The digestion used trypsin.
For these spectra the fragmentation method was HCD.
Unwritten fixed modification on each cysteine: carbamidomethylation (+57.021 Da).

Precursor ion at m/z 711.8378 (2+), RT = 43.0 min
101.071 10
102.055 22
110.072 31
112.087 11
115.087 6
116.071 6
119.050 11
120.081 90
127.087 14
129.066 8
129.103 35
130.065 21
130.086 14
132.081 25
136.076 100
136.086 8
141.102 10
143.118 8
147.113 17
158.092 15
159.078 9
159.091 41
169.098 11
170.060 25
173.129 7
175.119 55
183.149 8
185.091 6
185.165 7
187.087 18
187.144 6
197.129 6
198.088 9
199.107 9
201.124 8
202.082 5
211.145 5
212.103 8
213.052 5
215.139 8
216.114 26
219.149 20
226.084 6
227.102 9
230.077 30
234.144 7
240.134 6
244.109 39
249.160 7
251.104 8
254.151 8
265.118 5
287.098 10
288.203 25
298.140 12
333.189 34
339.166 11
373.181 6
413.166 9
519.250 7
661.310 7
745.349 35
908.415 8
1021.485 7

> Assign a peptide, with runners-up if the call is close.
1) GWASLYPEADASR, probability 0.95

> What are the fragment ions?
102.06 -> E immonium | 112.09 -> R-NH3 immonium | 136.08 -> Y immonium | 158.09 -> y1-NH3 | 159.09 -> W immonium | 175.12 -> y1 | 216.11 -> a2 | 244.11 -> b2 | 298.14 -> int(PEA) | 333.19 -> y3 | 373.18 -> y7++ | 413.17 -> int(PEAD) | 519.25 -> y5 | 745.35 -> y7 | 908.42 -> y8 | 1021.49 -> y9

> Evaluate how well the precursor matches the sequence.
Calculated m/z 711.8360 implies an error of +2.5 ppm.